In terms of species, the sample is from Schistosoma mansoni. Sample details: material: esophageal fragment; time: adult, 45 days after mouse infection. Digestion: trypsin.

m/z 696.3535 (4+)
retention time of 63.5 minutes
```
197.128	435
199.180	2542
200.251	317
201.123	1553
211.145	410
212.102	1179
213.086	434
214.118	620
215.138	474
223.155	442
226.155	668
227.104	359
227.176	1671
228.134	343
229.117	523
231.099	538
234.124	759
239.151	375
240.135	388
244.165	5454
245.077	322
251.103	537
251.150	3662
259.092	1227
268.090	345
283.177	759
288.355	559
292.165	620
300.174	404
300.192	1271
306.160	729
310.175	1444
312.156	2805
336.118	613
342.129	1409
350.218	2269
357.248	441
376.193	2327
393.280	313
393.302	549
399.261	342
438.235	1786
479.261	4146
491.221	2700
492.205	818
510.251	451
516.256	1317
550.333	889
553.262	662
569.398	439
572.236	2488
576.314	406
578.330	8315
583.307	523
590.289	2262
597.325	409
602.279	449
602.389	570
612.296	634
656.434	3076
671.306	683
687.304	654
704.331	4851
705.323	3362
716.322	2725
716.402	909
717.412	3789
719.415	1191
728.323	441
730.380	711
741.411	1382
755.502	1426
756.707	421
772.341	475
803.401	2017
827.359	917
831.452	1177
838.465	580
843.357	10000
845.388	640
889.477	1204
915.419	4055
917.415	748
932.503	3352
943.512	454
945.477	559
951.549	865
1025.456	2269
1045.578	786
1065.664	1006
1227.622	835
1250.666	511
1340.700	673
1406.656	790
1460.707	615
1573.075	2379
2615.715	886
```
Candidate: EELERDKDVIILGEEVAQYDGAYK - probable
Chemical formula: C122H192N30O44; Explained intensity: 12%; Backbone bonds with an ion: 9 of 23; Protein: Pyruvate dehydrogenase E1 component subunit beta (A0A3Q0KBK2); Species: Schistosoma mansoni; Neutral mass: 2781.385 Da; Residues whose order the peaks leave open: L3-D6, K7-I10, L12-V16, A17-Q18, G21-A22, Y23-K24
Fragment annotation:
y2 +YK: 310.175
y4 +GA: 438.235
y5 +D: 553.262
y6 +Y: 716.322
y8 +AQ: 915.419
b2 +EE: 259.092
b6: 772.341
b10: 1227.622
b11 +I: 1340.700
y2-H2O: 292.165
y7-NH3: 827.359
a2: 231.099
Probably co-isolated: LHVEVPVDPVYKPEDLFVNVDSNR/4 at m/z 695.86, with b2 251.150, b3 350.218, y3 376.193, b4 479.261, y4 491.221, b5 578.330, y5 590.289, y6 704.331, y7 803.401, b8 889.477